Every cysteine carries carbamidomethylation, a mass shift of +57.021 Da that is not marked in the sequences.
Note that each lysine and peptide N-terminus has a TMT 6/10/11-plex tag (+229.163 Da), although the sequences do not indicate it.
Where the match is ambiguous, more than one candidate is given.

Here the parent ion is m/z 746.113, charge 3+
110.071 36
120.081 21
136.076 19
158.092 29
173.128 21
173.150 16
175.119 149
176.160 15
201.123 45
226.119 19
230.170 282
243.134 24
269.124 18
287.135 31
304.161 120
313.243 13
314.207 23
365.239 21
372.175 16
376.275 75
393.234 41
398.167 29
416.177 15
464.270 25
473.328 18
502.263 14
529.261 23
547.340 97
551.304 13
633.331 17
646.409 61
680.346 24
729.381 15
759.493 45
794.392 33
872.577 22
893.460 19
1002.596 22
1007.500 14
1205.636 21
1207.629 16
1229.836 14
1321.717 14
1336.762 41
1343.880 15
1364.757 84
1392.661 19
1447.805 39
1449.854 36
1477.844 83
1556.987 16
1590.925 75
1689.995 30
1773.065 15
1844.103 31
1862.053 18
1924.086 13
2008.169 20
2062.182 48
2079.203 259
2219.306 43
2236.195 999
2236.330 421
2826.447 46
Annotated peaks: y1 (376.275), y3 (547.340), y4 (646.409), y5 (759.493), y6 (872.577), y7 (1229.836), y8 (1343.880), y10 (1556.987), y12 (1773.065), y13 (1844.103), b1 (393.234), b2 (464.270), b3 (551.304), b4 (680.346), b5 (794.392), b6 (893.460), b7 (1007.500), b8 (1364.757), b9 (1477.844), b10 (1590.925), b11 (1689.995), a1 (365.239), a8 (1336.762), a9 (1449.854), precursor (2236.330), imm(Y) (136.076), intact tag (230.170)
Best candidate: YASENVNKLLVGNK (near certain)
Mods: only the fixed ones | Matched intensity: 42% | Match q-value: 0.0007 | Order not shown by the fragments: G12-N13

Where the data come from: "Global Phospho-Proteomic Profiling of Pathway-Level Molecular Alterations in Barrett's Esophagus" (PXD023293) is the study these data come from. The biological source of the sample is Homo sapiens. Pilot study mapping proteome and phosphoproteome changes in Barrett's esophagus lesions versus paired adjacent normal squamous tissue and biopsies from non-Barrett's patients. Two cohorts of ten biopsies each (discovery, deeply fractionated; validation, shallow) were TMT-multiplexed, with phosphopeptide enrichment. The proteins were cleaved with trypsin. The mass spectrometer used for acquisition was Q Exactive HF-X. Fragment peaks have been charge-reduced to 1+ wherever their charge could be determined.